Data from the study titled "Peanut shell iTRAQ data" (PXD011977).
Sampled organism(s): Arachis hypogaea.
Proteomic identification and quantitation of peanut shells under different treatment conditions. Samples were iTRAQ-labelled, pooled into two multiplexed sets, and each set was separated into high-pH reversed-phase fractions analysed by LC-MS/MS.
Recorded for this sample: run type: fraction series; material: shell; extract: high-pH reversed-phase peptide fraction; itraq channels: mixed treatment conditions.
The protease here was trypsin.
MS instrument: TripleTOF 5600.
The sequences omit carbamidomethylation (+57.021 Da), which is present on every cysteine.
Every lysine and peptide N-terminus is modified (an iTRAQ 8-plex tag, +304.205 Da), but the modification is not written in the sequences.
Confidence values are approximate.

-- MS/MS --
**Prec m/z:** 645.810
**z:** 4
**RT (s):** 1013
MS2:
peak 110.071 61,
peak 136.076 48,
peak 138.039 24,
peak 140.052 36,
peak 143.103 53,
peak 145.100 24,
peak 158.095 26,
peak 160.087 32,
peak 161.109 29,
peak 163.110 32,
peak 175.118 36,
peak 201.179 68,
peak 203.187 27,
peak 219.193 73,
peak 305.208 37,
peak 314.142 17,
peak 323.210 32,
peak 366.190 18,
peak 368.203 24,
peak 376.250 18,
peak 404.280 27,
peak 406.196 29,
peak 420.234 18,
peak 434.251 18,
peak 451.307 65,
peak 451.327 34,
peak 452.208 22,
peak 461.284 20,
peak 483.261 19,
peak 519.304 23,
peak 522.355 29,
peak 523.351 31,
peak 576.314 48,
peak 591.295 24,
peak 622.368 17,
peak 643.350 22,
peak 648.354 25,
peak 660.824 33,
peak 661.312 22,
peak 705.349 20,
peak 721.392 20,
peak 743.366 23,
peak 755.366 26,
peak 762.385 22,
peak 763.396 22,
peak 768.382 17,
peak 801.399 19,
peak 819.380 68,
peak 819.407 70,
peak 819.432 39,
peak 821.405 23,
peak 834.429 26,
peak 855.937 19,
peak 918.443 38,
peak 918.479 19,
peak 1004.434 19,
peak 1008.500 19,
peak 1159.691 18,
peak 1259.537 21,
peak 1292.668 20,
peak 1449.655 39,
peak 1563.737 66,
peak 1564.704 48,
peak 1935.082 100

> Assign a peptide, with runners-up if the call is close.
GNDARFPEEENVVGGEGIGSSR
Probability: 0.99
Could also be: nothing close

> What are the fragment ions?
175.118 → y1
406.196 → y4
576.314 → y6
705.349 → y7
762.385 → y8
819.407 → y9
918.479 → y10
591.295 → b3
483.261 → b6^2+
660.824 → b9^2+
1563.737 → b11
158.095 → y1-17
801.399 → y9-18